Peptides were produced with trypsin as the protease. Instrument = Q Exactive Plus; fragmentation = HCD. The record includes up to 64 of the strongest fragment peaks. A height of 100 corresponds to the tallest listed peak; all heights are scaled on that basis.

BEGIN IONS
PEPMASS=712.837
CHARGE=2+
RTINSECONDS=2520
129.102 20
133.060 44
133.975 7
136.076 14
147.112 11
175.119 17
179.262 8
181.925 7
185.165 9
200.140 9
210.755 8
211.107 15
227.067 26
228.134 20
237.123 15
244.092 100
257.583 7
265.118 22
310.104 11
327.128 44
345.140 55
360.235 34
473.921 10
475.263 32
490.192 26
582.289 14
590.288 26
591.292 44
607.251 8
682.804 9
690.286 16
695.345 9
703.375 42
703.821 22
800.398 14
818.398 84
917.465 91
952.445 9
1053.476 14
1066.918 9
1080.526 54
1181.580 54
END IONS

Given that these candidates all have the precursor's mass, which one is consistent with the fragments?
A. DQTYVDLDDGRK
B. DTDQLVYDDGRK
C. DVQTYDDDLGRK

Option: A; peptide: DQTYVDLDDGRK.

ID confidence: 99%
Matched peaks:
b2 244.09
y8 917.47
y7 818.40
b3 345.14
y9 1080.53
y10 1181.58
y10^2+ 591.29
b3-18 327.13
y6 703.38
y3 360.24
y4 475.26
b2-17 227.07
b4-18 490.19
y5 590.29
internal-TY 265.12
y1-18 129.10
internal-TY-28 237.12
y10-18^2+ 582.29
Y immonium 136.08
y1 147.11